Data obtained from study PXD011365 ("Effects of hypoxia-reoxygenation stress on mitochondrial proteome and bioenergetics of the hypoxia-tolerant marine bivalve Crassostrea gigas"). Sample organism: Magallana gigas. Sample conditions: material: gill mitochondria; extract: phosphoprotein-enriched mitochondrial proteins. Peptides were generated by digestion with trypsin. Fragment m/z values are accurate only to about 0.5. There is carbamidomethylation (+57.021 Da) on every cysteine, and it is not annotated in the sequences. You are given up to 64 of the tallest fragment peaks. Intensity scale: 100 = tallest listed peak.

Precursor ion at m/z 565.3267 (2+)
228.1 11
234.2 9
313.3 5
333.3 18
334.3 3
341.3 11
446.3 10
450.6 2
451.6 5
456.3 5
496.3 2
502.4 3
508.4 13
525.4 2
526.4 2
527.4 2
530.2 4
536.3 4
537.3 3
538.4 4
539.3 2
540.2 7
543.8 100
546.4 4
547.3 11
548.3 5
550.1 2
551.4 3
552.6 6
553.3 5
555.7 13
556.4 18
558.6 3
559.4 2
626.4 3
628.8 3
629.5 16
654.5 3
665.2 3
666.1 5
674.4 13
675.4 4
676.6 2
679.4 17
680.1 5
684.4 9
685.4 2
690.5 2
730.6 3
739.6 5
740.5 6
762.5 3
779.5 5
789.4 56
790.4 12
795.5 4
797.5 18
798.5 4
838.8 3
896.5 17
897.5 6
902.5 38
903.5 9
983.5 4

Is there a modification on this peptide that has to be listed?
No modifications to list.

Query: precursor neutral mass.
Subtract 1.00728 from the m/z and multiply the result by 2: 1128.639 Da.

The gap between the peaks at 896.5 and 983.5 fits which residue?
The difference is 87.0, which corresponds to serine (S), residue mass 87.0.

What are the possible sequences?
GGILDDLIVSK (prob. 0.99)

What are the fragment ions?
* 228.1 = b3
* 234.2 = y2
* 313.3 = a4
* 333.3 = y3
* 341.3 = b4
* 446.3 = y4
* 456.3 = b5
* 508.4 = y9(2+)
* 556.4 = precursor-H2O(2+)
* 674.4 = y6
* 675.4 = y6+i
* 684.4 = b7
* 685.4 = b7+i
* 779.5 = b8-H2O
* 789.4 = y7
* 790.4 = y7+i
* 797.5 = b8
* 798.5 = b8+i
* 896.5 = b9
* 897.5 = b9+i
* 902.5 = y8
* 903.5 = y8+i
* 983.5 = b10

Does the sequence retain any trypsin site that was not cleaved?
No.

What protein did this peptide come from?
Aminomethyltransferase (A0A8W8M088), residues 122 to 132 (other genes whose proteins hold it: 1).

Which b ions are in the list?
b3, b4, b5, b7, b8, b9 and b10.